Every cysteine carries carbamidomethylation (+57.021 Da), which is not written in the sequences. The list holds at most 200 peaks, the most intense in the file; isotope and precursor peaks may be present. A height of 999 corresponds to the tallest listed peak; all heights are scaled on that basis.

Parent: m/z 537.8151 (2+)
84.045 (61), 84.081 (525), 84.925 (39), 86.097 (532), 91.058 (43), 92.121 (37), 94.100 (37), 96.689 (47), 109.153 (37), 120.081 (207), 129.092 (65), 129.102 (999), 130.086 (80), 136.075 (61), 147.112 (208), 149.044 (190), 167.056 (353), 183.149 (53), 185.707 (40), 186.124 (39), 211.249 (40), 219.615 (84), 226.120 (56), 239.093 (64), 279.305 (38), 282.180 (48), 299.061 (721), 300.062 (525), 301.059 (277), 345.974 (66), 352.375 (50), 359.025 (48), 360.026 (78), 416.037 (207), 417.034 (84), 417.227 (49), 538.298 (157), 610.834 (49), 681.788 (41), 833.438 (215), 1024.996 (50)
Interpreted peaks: no assignments
Candidate sequences: unassigned

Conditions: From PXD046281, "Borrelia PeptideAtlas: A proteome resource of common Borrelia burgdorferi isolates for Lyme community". This one is from Borreliella burgdorferi. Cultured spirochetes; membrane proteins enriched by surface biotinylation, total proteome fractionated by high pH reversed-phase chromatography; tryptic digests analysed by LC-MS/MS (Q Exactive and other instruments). Conditions of this sample: strain: B31-5A4; method: Q Exactive.